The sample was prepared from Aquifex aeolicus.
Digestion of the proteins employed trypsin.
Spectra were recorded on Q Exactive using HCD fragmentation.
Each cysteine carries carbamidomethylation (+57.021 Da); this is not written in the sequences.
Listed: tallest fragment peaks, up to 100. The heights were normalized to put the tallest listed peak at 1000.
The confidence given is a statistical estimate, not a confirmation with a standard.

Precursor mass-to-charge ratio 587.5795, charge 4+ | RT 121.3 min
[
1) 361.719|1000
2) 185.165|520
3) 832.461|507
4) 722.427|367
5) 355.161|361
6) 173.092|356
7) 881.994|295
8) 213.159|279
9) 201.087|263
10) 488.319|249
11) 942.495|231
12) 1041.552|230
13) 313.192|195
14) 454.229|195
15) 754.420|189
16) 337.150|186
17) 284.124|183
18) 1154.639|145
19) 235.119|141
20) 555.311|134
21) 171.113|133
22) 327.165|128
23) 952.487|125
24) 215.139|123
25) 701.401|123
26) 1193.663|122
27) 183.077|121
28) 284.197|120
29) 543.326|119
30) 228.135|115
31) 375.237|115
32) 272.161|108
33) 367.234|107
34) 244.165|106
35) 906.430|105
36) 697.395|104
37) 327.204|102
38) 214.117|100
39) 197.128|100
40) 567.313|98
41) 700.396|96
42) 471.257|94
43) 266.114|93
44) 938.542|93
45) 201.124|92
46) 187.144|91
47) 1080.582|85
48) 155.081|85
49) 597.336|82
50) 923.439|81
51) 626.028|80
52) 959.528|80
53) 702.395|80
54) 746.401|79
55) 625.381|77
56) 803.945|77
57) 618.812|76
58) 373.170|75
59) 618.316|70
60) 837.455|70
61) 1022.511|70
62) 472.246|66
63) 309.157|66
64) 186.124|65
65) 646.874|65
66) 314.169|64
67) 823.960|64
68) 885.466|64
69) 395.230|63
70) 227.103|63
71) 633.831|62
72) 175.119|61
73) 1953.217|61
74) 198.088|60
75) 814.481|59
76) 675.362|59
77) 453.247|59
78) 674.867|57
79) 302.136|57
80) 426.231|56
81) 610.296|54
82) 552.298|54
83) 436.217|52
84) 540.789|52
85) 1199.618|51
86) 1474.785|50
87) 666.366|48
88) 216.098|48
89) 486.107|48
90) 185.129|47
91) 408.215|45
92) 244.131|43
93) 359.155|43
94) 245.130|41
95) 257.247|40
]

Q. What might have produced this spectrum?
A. EATAVLVGVNTVIKDDPHLTVR
Estimated confidence: firm

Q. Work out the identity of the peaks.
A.
175.119 y1 +R
375.237 y3 +TV
488.319 y4 +L
625.381 y5 +H
313.192 y5++
722.427 y6 +P
361.719 y6++
837.455 y7 +D
952.487 y8 +D
1080.582 y9 +K
540.789 y9++
1193.663 y10 +I
597.336 y10++
646.874 y11++ +V
697.395 y12++ +T
754.420 y13++ +N
803.945 y14++ +V
832.461 y15++ +G
555.311 y15+++
881.994 y16++ +V
938.542 y17++ +L
626.028 y17+++
201.087 b2 +EA
302.136 b3 +T
373.170 b4 +A
472.246 b5 +V
1154.639 b12
823.960 y15-NH3++
183.077 b2-H2O
284.124 b3-H2O
355.161 b4-H2O
454.229 b5-H2O
567.313 b6-H2O
173.092 a2
171.113 int AV
185.165 int VL-CO
186.124 int VN-CO
187.144 int LT-CO
197.128 int LT-H2O
198.088 int NT-H2O
201.124 int TV
213.159 int VL
214.117 int VN
215.139 int LT
216.098 int NT
235.119 int PH
244.131 int KD
272.161 int TAV
284.197 int AVL
359.155 int KDD

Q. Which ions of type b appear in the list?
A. b2, b3, b4, b5 and b12.

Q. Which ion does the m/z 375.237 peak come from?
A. The ion y3 gives the peak at m/z 375.237; it corresponds to the last 3 residues (TVR), charge 1+.

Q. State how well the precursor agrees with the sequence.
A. theoretical_mz=587.5800; error=-0.8 ppm.

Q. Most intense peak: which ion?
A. mz=361.719; ion=y6++; description=the last 6 residues (PHLTVR), charge 2+